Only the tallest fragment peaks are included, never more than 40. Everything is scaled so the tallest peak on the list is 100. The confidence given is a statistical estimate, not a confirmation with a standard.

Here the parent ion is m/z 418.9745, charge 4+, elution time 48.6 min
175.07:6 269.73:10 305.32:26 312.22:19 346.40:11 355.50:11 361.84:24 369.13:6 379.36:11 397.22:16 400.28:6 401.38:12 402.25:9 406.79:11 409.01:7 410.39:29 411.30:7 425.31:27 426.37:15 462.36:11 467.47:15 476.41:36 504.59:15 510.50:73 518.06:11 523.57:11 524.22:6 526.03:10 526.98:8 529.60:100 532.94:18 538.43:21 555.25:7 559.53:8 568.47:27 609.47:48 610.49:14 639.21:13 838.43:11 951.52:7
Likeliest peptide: SGDHPESQLIAILHR, probability 99%
Modifications: none | Matched intensity: 73% | Bond coverage: 11 of 14 | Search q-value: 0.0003 | Stretches of unproven order: D3-H4, P5-E6, S7-Q8
Peak assignments: 175.07 -> y1 | 269.73 -> y4++ | 305.32 -> y5++ | 312.22 -> y2 | 361.84 -> y6++ | 369.13 -> a4 | 397.22 -> b4 | 425.31 -> y3 | 467.47 -> b9-H2O++ | 476.41 -> b9++ | 510.50 -> y13+++ | 526.03 -> y9++ | 529.60 -> y14+++ | 532.94 -> b10++ | 538.43 -> y4 | 559.53 -> b11-H2O++ | 568.47 -> b11++ | 609.47 -> y5 | 610.49 -> y5 13C | 639.21 -> y11++ | 838.43 -> b8 | 951.52 -> b9

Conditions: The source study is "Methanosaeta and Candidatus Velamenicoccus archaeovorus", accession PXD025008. Sample details: run type: fraction series; organism: Methanosaeta and Candidatus Velamenicoccus archaeovorus (enrichment culture); material: cells; medium: methanogenic medium with limonene as carbon source; fraction: gel slice 10. Proteolysis: trypsin. Spectra from LTQ Orbitrap Velos, fragmentation method CID. Fragment tolerance: 0.5 m/z.